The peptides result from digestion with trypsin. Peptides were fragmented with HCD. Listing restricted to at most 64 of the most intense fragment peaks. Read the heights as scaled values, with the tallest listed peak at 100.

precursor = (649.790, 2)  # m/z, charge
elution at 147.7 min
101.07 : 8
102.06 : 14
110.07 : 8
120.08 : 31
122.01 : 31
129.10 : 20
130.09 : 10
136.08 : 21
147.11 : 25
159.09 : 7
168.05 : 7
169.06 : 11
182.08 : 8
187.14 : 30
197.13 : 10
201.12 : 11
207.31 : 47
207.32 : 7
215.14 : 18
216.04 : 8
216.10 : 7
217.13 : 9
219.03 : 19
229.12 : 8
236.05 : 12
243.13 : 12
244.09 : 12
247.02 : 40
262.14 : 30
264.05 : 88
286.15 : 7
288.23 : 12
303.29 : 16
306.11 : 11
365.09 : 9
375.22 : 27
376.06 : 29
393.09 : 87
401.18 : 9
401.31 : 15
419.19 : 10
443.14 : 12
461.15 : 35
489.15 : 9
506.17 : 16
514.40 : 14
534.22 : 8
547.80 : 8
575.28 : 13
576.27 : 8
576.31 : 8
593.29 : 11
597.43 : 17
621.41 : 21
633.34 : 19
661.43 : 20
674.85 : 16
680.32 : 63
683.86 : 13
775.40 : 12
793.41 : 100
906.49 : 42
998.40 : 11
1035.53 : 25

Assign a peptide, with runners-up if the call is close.
C(mmts)NEIISW(diox)LDK
Confidence in the match: 0.90

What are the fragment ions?
102.06 [E immonium]; 122.01 [a1]; 129.10 [y1-H2O]; 130.09 [y1-NH3]; 147.11 [y1]; 159.09 [W immonium]; 201.12 [int(IS)]; 215.14 [int(EI-CO)]; 216.10 [int(NE-CO)]; 229.12 [int(LD)]; 236.05 [a2]; 243.13 [int(EI)]; 244.09 [int(NE)]; 247.02 [b2-NH3]; 262.14 [y2]; 264.05 [b2]; 306.11 [int(SW(diox))]; 365.09 [a3]; 375.22 [y3]; 376.06 [b3-NH3]; 393.09 [b3]; 401.18 [int(ISW(diox)-H2O)]; 419.19 [int(ISW(diox))]; 489.15 [b4-NH3]; 506.17 [b4]; 534.22 [int(SW(diox)LD)]; 575.28 [y4-H2O]; 576.27 [y4-NH3]; 593.29 [y4]; 680.32 [y5]; 775.40 [y6-H2O]; 793.41 [y6]; 906.49 [y7]; 1035.53 [y8]

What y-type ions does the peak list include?
y1, y2, y3, y4, y5, y6, y7 and y8.

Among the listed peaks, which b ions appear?
b2, b3 and b4.

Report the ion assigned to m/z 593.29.
mz=593.29; ion=y4; description=the last 4 residues (WLDK), charge 1+

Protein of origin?
Heat shock cognate 71 kDa protein (Hspa8, P63017), residues 574 to 583.